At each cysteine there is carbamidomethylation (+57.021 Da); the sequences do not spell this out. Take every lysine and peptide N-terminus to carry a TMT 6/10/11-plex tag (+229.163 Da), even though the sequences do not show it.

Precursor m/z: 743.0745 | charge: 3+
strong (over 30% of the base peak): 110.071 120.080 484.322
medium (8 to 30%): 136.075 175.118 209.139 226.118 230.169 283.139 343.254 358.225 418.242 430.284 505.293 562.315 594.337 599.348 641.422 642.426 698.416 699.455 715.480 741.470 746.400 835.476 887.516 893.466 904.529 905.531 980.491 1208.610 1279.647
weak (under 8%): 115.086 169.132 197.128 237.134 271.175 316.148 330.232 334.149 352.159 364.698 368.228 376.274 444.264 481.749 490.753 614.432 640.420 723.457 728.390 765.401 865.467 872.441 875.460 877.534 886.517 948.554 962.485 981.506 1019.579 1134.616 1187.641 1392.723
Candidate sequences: {"QFGPSFSLDAIHVDPVIR": "firm"}
Modified residues: only the fixed ones
Theoretical neutral mass: 2226.2000 Da
Precursor error: +0.8 ppm
Share of listed intensity explained: 64%
Neutral mass: 2226.202 Da
Stretches of unproven order: P4-S5, P15-I17
Fragment matches: y(1) = 175.118, y(4) = 484.322, y(5) = 599.348, y(6) = 698.416, y(7) = 835.476, y(7)^2+ = 418.242, y(8) = 948.554, y(10) = 1134.616, b(1) = 358.225, b(2) = 505.293, b(3) = 562.315, b(5) = 746.400, b(6) = 893.466, b(7) = 980.491, b(9) = 1208.610, b(10) = 1279.647, b(11) = 1392.723, b(12)^2+ = 765.401, b(14)^2+ = 872.441, y(2)-NH3 = 271.175, b(5)-H2O = 728.390, b(6)-H2O = 875.460, b(7)-H2O = 962.485, a(1) = 330.232, a(6) = 865.467, internal PV-CO = 169.132, internal PV = 197.128, internal HV-CO = 209.139, internal HV = 237.134, internal SLD = 316.148, internal HVD = 352.159, immonium H = 110.071, immonium F = 120.080, cleaved tag = 230.169

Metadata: Sample species: Gallus gallus. Recorded for this sample: strain: specific-pathogen-free chicken; material: bursa of Fabricius; fraction: 8. Peptides were produced with trypsin as the protease. Acquisition: HCD on Q Exactive Plus.